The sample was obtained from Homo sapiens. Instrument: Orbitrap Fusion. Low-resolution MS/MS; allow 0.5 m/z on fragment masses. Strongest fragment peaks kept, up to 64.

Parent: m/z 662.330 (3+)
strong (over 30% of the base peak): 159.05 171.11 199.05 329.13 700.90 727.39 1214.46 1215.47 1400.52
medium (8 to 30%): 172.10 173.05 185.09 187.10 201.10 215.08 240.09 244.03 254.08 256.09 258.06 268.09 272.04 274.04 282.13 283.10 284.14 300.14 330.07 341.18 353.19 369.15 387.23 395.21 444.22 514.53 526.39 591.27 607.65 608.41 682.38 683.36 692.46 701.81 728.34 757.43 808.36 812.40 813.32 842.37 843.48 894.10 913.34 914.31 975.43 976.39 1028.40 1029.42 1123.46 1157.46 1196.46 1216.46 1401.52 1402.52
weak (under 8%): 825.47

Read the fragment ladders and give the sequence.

Converting the precursor at m/z 662.330 (3+) to neutral mass gives 1983.968 Da.

y ions, from the C-terminus, starting at water plus a proton (19.018):
y 185.09: +166.07 = a stretch that the mass alone does not identify
y 272.04: +86.95 = S
y 329.13: +57.09 = G
y 591.27: +262.14 = a gap consistent with D + F, or D + M(+15.99), or M + M, or V + Y
y 727.39: +136.12 = a stretch that the mass alone does not identify
y 842.37: +114.98 = D
y 913.34: +70.97 = A
y 1028.40: +115.06 = D
y 1157.46: +129.06 = E
y 1214.46: +57.00 = G
y 1400.52: +186.06 = W
From: last y ion; to: whole peptide (MH+); difference: 584.46 = a stretch that the mass alone does not identify

Starting from a proton (1.007), the b series reads from the N-terminus:
b2 199.05: +198.04 = a gap consistent with P + T, or V + V
b3 300.14: +101.09 = T

b 300.14 plus y 1400.52 differs from the neutral mass plus two protons by 285.32 = a gap consistent with E + R, or V + W

Reading, N- to C-terminus: [198.04 Da]T[285.32 Da]WGEDAD[136.12 Da][262.14 Da]GS[166.07 Da] (unresolved stretches are given as masses).

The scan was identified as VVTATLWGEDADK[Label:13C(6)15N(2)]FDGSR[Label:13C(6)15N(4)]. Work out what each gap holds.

- VV: calculated 198.137, observed 198.04
- ATL: calculated 285.169, observed 285.32
- K[Label:13C(6)15N(2)]: calculated 136.109, observed 136.12
- FD: calculated 262.095, observed 262.14
- R[Label:13C(6)15N(4)]: calculated 166.109, observed 166.07
Whole peptide: calculated 1983.966 Da, measured 1983.968.

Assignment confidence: 0.99
Peaks accounted for: {"159.05": "immonium W", "171.11": "a(2)", "185.09": "y(1)", "199.05": "b(2)", "254.08": "y(2)-H2O", "272.04": "y(2)", "282.13": "b(3)-H2O", "300.14": "b(3)", "329.13": "y(3)", "353.19": "b(4)-H2O", "444.22": "y(4) or a(5)", "514.53": "y(9)++", "591.27": "y(5)", "607.65": "y(11)++", "700.90": "y(12)++", "727.39": "y(6)", "728.34": "y(6) isotope", "757.43": "y(13)++", "808.36": "y(14)++", "825.47": "y(7)-NH3", "842.37": "y(7)", "894.10": "y(16)++", "913.34": "y(8)", "914.31": "y(8) isotope", "1028.40": "y(9)", "1029.42": "y(9) isotope", "1157.46": "y(10)", "1196.46": "y(11)-H2O", "1214.46": "y(11)", "1215.47": "y(11) isotope", "1400.52": "y(12)", "1401.52": "y(12) isotope"}